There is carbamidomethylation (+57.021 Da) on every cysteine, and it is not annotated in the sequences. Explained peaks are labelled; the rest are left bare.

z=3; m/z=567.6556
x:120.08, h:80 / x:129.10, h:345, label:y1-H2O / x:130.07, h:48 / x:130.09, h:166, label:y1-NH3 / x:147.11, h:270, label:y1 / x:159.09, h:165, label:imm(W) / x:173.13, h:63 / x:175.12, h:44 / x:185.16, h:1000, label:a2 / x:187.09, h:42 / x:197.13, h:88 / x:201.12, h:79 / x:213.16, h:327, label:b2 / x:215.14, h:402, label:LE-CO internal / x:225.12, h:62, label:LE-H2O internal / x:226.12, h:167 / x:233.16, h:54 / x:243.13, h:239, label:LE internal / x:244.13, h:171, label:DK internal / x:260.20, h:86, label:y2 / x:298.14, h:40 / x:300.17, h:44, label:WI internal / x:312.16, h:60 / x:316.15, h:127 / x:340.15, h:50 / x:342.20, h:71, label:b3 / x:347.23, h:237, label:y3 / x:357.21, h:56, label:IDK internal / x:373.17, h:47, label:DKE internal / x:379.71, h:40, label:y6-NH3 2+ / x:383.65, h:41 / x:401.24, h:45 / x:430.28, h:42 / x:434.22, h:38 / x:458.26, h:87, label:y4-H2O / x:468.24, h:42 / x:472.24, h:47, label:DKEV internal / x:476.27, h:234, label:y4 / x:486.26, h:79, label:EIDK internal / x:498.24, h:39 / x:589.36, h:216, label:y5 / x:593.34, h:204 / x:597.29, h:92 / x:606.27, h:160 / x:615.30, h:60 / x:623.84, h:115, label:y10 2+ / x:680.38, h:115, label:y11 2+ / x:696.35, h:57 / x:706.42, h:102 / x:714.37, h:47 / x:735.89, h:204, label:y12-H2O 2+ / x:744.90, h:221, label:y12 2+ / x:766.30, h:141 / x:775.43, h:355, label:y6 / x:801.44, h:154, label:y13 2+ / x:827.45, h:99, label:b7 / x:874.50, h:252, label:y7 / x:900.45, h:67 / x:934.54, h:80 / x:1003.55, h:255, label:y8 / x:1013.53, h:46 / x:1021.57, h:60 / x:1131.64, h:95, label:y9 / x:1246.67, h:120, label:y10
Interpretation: VLEIDKEVWIESIK
Est. probability: 0.99
Monoisotopic mass: 1699.9396 Da
Precursor mass error: +3.1 ppm
Explained intensity: 73%
Bonds covered: 13 of 13
Protein match: Indolepyruvate ferredoxin oxidoreductase subunit beta (Cthe_0614, A3DD20)
Likely also present: LSDLIYALAR/2 at m/z 567.83, with 175.12 -> y1, 201.12 -> b2, 316.15 -> b3, 430.28 -> y4, 593.34 -> y5, 706.42 -> y6, 934.54 -> y8, 1021.57 -> y9

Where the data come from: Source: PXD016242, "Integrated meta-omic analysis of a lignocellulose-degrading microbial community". Experimental condition: organism: SEM1b microbial consortium (Ruminiclostridium thermocellum, Coprothermobacter proteolyticus, Methanothermobacter thermautotrophicus and others); material: cells from culture; medium: spruce cellulose medium; time: 13 h. Protein digestion was performed with trypsin. Instrument used: Q Exactive. Fragmentation used: HCD.